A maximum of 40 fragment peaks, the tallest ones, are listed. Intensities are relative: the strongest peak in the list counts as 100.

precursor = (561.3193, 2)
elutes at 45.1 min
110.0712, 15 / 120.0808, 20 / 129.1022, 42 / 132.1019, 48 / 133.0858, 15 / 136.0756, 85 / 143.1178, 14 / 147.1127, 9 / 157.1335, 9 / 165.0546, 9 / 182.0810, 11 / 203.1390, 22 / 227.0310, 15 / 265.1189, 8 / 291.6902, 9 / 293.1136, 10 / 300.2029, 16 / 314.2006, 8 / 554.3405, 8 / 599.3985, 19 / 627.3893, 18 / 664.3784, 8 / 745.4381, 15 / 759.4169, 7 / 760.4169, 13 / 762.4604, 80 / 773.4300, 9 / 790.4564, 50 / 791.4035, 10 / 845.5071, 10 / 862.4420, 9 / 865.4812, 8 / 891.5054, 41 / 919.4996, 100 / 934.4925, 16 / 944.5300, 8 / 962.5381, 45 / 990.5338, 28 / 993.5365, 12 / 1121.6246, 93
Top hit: KQRTLYEAL - confident, 99%
Precursor error: -0.0 ppm
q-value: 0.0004
From protein: Nesprin-1 (SYNE1, Q8NF91)
Protein positions: 5954-5962
Taxon: Homo sapiens
Marked peaks:
ion	m/z
y1	132.1019
imm. Y	136.0756
y2	203.1390
b5²⁺	314.2006
a5	599.3985
b5	627.3893
a6	762.4604
b6-NH3	773.4300
b6	790.4564
y7	865.4812
a7	891.5054
b7	919.4996
a8	962.5381
b8	990.5338
y8	993.5365
prec	1121.6246

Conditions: The sample was prepared from Homo sapiens. Sample conditions: material: lung tumor tissue; clinical group: non-small cell lung carcinoma; extract: MHC class I immunoprecipitation (W6/32), eluted peptides. A protease was not used on the sample before the peptides were measured. Instrument: orbitrap.